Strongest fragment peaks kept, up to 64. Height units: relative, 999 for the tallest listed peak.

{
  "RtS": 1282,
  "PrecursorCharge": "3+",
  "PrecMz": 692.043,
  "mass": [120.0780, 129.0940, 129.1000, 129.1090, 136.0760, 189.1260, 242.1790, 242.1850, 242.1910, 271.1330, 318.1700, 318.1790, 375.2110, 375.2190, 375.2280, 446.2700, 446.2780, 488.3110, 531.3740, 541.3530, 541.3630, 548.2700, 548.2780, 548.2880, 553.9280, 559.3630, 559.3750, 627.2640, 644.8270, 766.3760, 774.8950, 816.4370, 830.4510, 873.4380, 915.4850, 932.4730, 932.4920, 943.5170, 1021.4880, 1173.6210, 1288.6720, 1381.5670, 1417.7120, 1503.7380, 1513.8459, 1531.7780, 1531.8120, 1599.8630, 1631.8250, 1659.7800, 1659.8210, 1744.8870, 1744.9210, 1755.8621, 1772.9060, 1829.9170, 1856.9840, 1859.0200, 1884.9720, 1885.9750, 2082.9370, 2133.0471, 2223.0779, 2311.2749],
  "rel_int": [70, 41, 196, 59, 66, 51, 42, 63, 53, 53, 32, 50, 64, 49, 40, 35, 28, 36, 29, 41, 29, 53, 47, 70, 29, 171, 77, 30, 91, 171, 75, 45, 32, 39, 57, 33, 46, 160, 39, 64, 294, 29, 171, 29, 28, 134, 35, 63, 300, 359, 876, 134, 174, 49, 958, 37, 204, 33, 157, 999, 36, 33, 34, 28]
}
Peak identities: 136.0760 = Y immonium, 189.1260 = y2, 548.2780 = b4, 548.2880 = internal YRDI, 644.8270 = b10^2, 766.3760 = b12^2, 915.4850 = b7-NH3, 932.4920 = b7, 943.5170 = b15^2, 1173.6210 = b9, 1288.6720 = b10, 1417.7120 = b11, 1531.7780 = b12, 1631.8250 = a13, 1659.8210 = b13, 1744.8870 = a14, 1755.8621 = b14-NH3, 1772.9060 = b14, 1885.9750 = b15
First choice: LYRDIRDIQDENQLLVA
P(correct): 99%
Could also be: none in contention
Modifications: none | Monoisotopic mass: 2073.0855 Da | Bonds covered: 9 of 16 | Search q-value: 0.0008 | From protein: Syntaxin-11 (STX11, O75558) | Residues: 44-60 | Organism: Homo sapiens | Neutral mass: 2073.107 Da

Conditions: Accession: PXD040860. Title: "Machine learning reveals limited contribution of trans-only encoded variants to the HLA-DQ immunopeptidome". The sample was sourced from Homo sapiens. HLA-DQ-bound peptides were purified with an HLA-DQ-specific antibody from 16 HLA-homozygous B lymphoblastoid cell lines covering 14 frequent HLA-DQ molecules. The data were used to train and evaluate a peptide presentation predictor and to test whether trans-only HLA-DQ alpha/beta variants contribute to the HLA-DQ immunopeptidome. Each cell line's eluate was fractionated by reversed-phase HPLC, and each fraction was run separately. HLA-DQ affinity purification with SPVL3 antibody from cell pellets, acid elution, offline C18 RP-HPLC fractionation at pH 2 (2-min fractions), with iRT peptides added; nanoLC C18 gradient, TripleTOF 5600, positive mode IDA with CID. Sample details: run type: fraction series; strain: IHW09061; material: HLA-homozygous B lymphoblastoid cells; medium: RPMI with 15% fetal bovine serum and sodium pyruvate; extract: HLA-DQ-bound peptides (SPVL3 antibody affinity eluate); fraction: RP-HPLC fraction 22. Protease digestion: not performed. Run on TripleTOF 5600.